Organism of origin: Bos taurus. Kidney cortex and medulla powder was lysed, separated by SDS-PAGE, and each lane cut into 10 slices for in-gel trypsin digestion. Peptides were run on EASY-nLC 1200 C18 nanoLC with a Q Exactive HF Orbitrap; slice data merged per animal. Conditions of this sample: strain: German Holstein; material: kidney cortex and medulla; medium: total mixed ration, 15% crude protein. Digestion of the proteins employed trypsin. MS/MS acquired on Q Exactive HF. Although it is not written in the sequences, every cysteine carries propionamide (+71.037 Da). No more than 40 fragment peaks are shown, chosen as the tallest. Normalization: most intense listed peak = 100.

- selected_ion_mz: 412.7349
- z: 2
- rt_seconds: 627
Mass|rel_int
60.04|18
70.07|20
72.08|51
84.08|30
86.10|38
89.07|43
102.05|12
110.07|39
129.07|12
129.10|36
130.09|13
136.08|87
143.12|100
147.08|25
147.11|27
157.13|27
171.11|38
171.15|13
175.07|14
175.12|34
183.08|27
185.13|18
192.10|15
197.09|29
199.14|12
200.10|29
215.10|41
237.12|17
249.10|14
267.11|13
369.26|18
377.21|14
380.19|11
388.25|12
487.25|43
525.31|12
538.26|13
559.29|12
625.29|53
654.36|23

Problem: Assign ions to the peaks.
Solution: a2 at 143.12, imm(V) at 72.08, imm(H) at 110.07, imm(L/I) at 86.10, b2 at 171.11, y1-H2O at 129.10, imm(K-NH3) at 84.08, y1 at 147.11, y5 at 654.36, y6++ at 377.21, y1-NH3 at 130.09, imm(E) at 102.05, y3 at 388.25, y4 at 525.31, int(EHI) at 380.19

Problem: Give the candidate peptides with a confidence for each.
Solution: AVEHIQK
Estimated probability: 0.98

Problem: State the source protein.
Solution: Apolipoprotein A-IV (APOA4, Q32PJ2), residues 45 to 51.